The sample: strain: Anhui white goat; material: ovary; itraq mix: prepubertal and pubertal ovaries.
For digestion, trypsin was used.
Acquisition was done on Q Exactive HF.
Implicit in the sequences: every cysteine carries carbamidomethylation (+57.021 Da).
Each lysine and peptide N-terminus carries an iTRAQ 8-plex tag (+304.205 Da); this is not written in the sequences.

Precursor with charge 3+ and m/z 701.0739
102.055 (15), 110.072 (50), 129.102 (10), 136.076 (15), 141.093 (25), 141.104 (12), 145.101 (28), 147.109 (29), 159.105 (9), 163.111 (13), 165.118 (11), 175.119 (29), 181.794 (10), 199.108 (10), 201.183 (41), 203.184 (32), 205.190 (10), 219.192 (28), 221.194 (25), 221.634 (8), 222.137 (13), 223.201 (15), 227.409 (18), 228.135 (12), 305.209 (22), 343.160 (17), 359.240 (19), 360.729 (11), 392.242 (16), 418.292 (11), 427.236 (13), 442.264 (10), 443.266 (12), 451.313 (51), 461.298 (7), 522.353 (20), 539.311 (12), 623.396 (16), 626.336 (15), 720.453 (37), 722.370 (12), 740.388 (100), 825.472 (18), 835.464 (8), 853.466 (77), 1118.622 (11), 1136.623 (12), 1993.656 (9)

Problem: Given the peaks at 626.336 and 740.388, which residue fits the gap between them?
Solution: For a gap of 114.052, the match is asparagine (N), with residue mass 114.043.

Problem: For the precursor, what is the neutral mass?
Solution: The m/z less the proton mass (1.00728), all multiplied by 3, is 2100.200 Da.

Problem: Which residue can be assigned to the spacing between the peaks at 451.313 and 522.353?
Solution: Measured gap 71.040 versus residue mass 71.037: a match to alanine (A).

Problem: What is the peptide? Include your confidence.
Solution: SFSNIISTLNPTAK - secure, 99%

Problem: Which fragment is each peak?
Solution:
intact tag	305.209
y4(2+)	360.729
b1	392.242
y1	451.313
y2	522.353
b2	539.311
y3	623.396
b3	626.336
y4	720.453
b4-H2O	722.370
b4	740.388
a5	825.472
b5-H2O	835.464
b5	853.466
y8-NH3	1118.622
b8-H2O	1136.623

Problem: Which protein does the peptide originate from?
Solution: Glutaminyl-peptide cyclotransferase (A0A8C2PDU6), residues 246 to 259 (other genes whose proteins hold it: 2).

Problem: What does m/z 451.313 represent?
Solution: The peak at m/z 451.313 is y1: the last residue (K), charge 1+.